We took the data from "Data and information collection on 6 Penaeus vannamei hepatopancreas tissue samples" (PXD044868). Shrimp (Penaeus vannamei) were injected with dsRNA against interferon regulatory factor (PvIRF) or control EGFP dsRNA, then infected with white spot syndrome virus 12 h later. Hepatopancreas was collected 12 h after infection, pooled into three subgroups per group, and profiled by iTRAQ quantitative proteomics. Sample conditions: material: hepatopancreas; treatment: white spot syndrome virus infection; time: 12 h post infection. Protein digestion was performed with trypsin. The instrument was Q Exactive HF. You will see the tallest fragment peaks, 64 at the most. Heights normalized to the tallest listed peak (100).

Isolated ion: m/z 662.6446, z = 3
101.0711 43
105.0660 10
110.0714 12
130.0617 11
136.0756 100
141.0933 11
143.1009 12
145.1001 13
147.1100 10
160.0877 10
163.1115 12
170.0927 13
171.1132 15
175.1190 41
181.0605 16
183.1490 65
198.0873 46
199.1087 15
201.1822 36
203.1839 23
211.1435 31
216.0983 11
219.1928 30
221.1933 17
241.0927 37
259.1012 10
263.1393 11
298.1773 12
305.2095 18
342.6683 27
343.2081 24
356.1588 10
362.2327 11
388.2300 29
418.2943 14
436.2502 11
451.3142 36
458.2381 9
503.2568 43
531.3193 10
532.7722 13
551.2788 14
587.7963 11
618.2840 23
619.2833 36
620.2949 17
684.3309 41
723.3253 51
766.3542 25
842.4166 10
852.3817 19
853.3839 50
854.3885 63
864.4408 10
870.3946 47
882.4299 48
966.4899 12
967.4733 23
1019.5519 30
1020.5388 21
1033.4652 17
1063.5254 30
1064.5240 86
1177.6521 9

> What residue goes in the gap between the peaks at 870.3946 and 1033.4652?
Difference 163.0706, in line with tyrosine (Y) (residue mass 163.0633).

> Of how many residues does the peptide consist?
Residue count: 15.

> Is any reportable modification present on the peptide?
Yes, the peptide has an iTRAQ 8-plex tag on the N-terminus.

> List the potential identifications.
[iTRAQ8plex]-MDGDFYAPTPEDAPR
Chance of being right: 0.99

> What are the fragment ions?
136.0756 -> Imm-Y, 175.1190 -> y1, 305.2095 -> tag ion, 342.6683 -> y6 2+, 343.2081 -> y3, 436.2502 -> b1, 458.2381 -> y4, 551.2788 -> b2, 684.3309 -> y6, 723.3253 -> b4, 852.3817 -> b5-H2O, 870.3946 -> b5, 882.4299 -> y8, 1033.4652 -> b6

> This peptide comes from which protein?
Titin (C7M84_010820, A0A3R7NZ48), residues 1507 to 1521 (shared; other genes: 2).

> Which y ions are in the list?
y1, y3, y4, y6 and y8.